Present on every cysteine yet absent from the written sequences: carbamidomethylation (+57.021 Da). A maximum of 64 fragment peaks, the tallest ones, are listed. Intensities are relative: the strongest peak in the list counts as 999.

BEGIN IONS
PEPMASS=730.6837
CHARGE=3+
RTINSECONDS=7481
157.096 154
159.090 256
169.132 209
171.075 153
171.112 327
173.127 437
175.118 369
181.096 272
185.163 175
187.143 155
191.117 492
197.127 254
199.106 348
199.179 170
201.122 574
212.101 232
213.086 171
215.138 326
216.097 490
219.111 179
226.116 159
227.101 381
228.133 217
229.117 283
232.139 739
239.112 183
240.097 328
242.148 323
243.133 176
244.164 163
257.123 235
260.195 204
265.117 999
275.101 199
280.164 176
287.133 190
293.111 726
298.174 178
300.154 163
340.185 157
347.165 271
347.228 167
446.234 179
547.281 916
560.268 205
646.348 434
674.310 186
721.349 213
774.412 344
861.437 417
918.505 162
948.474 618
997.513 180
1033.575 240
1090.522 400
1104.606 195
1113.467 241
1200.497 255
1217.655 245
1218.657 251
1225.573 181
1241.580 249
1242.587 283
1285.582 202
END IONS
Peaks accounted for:
a2: 265.117
y5: 547.281
y2: 232.139
b2: 293.111
y9: 948.474
y6: 646.348
y8: 861.437
y1: 175.118
y7: 774.412
y3: 347.165
int. PTVFD: 560.268
b2-18: 275.101
int. PTVFDN: 674.310
y11: 1225.573
y4: 446.234
int. PTV: 298.174
int. PTV-18: 280.164
Candidate: EYIPTVFDNYSSQVTVDGR - very strong, 99%
Formula: C97H144N24O34
Calculated monoisotopic mass: 2189.0277 Da
Precursor error: +0.7 ppm
Matched intensity: 38%
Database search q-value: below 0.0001
Source protein: Rho-related GTP-binding protein RhoG (RHOG, A0A671V767)
Protein positions: 31-49
Species: Sparus aurata
Measured neutral mass: 2189.029 Da
Order taken from the database: E1-Y2, I3-D8, N9-Y10

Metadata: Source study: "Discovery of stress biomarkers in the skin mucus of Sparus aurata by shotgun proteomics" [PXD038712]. The sample was prepared from Sparus aurata. Experimental condition: material: skin mucus; treatment: hypoxia. The protease here was trypsin. These spectra were measured on Q Exactive.